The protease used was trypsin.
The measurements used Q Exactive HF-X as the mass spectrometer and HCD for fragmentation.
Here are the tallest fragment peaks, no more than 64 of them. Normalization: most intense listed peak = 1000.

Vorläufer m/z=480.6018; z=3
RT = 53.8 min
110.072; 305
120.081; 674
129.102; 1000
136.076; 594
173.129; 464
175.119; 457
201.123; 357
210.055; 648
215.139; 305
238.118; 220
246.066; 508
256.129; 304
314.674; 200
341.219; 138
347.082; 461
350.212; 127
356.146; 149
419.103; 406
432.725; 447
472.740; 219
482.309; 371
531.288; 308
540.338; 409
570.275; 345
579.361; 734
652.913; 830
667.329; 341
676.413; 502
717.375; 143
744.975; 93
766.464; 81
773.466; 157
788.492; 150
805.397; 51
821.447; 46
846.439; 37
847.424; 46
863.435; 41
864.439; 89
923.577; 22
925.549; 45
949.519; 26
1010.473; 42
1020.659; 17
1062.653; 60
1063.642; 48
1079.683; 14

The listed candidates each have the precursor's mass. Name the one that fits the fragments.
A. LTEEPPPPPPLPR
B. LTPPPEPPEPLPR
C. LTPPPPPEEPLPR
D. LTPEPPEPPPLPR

Select A (LTEEPPPPPPLPR). Match counts for b and y ions: 8 for A, 3 for B, 3 for C and 5 for D.

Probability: 0.99
Identified fragments: 175.119 (y1); 215.139 (b2); 356.146 (EEP internal); 482.309 (y4); 570.275 (b5); 579.361 (y5); 667.329 (b6); 676.413 (y6); 773.466 (y7)